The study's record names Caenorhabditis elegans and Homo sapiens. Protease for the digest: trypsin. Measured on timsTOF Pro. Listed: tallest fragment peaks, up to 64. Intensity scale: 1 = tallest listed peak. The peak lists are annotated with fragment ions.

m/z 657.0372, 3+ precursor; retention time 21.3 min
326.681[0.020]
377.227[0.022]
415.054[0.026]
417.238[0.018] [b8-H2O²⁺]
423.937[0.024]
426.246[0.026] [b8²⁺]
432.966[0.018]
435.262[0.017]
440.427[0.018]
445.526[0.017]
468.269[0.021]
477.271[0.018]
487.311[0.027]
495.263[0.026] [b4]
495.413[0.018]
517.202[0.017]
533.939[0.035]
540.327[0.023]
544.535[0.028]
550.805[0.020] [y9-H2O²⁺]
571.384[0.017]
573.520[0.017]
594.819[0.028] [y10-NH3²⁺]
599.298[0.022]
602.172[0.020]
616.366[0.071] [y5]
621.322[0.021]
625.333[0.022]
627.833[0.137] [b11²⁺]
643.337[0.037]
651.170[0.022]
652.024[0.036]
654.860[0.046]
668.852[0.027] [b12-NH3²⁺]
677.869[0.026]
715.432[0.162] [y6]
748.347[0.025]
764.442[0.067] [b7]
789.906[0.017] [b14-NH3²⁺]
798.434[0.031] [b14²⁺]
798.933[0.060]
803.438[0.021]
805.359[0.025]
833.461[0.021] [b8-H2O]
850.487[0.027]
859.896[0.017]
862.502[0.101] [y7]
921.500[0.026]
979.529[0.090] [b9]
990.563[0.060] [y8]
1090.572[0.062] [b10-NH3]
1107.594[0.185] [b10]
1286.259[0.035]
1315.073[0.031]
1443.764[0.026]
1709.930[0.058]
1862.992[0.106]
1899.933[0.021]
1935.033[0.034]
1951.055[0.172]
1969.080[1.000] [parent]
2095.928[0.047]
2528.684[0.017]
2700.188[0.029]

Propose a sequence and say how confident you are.
KTQHGVLSQQFVELINK, probability 0.99